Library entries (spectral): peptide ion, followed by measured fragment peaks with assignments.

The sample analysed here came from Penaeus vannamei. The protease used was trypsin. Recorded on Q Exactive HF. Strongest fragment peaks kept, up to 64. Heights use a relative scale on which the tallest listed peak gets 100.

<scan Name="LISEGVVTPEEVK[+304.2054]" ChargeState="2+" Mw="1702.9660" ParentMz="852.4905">
<mzs>1400.729 1105.641 1006.574 905.522 687.339 679.426 599.336 571.343 550.384 505.322 500.267 486.253 468.246 458.258 455.215 454.228 453.263 451.315 441.231 423.272 418.291 410.297 404.272 387.187 373.171 369.179 356.142 355.160 345.176 323.216 314.205 305.208 286.137 274.103 270.180 253.078 227.175 227.101 223.199 221.195 219.193 219.077 217.081 205.191 203.183 201.182 201.122 199.180 175.119 163.110 161.110 160.087 159.103 157.096 149.116 147.110 145.110 145.099 143.099 141.093 139.086 136.075 129.102 110.071</mzs>
<intensities>9 32 50 100 17 18 10 9 26 9 10 25 27 13 10 11 10 78 15 17 25 27 9 14 37 9 14 23 30 14 9 24 10 47 11 15 29 10 10 16 41 14 20 17 20 49 13 54 25 13 10 10 13 11 10 19 10 27 22 20 11 14 9 24</intensities>
<annotation>"" "y(7)" "y(6)" "y(5)" "" "y(3)" "b(6)" "a(6)" "y(2)" "" "b(5)" "" "" "" "int PEEV" "" "" "y(1)" "" "" "" "" "" "int ISEG" "int SEGV" "" "int PEE" "" "" "" "b(3)" "" "int EGV" "int SEG" "" "" "b(2)" "" "" "" "" "" "" "" "" "" "" "a(2)" "" "" "" "" "" "" "" "" "" "" "" "" "" "" "" ""</annotation>
</scan>
ID confidence: 99%